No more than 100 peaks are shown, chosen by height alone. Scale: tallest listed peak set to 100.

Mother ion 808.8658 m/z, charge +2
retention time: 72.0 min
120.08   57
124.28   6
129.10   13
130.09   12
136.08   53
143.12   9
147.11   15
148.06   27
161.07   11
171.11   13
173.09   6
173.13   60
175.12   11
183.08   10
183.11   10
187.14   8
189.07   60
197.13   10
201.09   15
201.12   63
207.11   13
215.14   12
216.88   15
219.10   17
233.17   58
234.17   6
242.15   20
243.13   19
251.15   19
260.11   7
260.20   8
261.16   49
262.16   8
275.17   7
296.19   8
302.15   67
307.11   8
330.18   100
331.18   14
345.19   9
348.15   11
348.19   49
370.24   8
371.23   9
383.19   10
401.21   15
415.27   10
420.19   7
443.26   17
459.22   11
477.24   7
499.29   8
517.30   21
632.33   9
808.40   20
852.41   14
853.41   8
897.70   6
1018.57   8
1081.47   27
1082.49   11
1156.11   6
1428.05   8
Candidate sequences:
1. MGLAYGGDGYDEQLK: 0.99
PTMs: none; Precursor mass error: -1.1 ppm; Intensity explained: 33%; Cleavages seen: 8 of 14; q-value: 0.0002; Source protein: ATP-dependent RNA helicase RhlB (rhlB, B4F1V3); Position in protein: 115-129; Measured neutral mass: 1615.717 Da
Peaks accounted for:
129.10: y1-H2O
130.09: y1-NH3
136.08: imm Y
147.11: y1
161.07: a2
189.07: b2
242.15: internal GLA
260.20: y2
302.15: b3
348.19: internal LAY
370.24: y3-H2O
371.23: y3-NH3
499.29: y4-H2O
517.30: y4
632.33: y5
852.41: y7
853.41: y7 isotope
1081.47: y10

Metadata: Species listed for the study: Candida albicans and Proteus mirabilis HI4320. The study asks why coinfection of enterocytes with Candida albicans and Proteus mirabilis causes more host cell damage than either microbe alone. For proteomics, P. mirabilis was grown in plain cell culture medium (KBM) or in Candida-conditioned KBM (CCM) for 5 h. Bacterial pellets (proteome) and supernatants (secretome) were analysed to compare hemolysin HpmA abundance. Recorded for this sample: strain: HI4320; medium: KBM cell culture medium; treatment: none (unconditioned medium); time: 5 h. Protease used: trypsin. The instrument in this experiment was Q Exactive HF.